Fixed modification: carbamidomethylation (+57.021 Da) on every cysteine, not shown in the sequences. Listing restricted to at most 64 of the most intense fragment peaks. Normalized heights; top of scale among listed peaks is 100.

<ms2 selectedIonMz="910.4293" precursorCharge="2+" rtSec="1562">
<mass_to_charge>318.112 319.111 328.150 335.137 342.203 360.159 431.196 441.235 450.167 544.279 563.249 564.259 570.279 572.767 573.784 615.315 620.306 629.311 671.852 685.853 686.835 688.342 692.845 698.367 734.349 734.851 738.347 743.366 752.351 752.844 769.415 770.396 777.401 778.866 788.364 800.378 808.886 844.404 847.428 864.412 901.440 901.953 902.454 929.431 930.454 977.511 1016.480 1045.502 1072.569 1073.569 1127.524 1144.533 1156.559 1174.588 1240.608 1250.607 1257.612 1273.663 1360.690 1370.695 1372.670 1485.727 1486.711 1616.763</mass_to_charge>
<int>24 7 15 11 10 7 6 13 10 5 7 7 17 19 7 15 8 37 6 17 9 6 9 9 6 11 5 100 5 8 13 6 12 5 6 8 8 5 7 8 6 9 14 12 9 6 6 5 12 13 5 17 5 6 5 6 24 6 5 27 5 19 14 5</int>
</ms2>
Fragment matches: 335.137 is y3; 450.167 is y4; 563.249 is y5; 328.150 is b3; 441.235 is b4; 570.279 is b5; 698.367 is b6; 769.415 is b7; 929.431 is b8; 1016.480 is b9; 1144.533 is b10; 572.767 is b10++; 1257.612 is b11; 629.311 is b11++; 1370.695 is b12; 685.853 is b12++; 1485.727 is b13; 743.366 is b13++; 1616.763 is b14; 808.886 is b14++; 844.404 is b15++; 318.112 is y3-NH3; 738.347 is y13-NH3++; 564.259 is b10-NH3++; 620.306 is b11-H2O++; 734.349 is b13-H2O++; 734.851 is b13-NH3++; 800.378 is b14-NH3++; 901.440 is parent-H2O++; 342.203 is internal LID; 360.159 is internal IDM; 431.196 is internal IDMA
Plausible peptides: {"TPELEKACSQLIDMAN": 0.99}
Mods: only the fixed ones; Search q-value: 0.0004; Observed mass: 1818.844 Da; Peptide ends: one end was not made by the enzyme; Order taken from the database: T1-E3

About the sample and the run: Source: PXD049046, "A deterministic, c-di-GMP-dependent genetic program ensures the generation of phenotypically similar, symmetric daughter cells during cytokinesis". This one is from Myxococcus xanthus. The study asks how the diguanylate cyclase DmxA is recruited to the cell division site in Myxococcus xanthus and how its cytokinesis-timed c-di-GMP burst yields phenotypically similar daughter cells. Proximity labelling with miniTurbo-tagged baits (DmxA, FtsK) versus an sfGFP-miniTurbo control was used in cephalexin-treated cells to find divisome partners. Sample conditions: material: cells; treatment: biotin 100 µM and cephalexin 35 µg/ml; time: 4 h; medium: 1% CTT liquid medium; extract: streptavidin enrichment of biotinylated proteins, on-bead tryptic digest. The digestion used trypsin. Which instrument and fragmentation? Orbitrap Exploris 480 and HCD.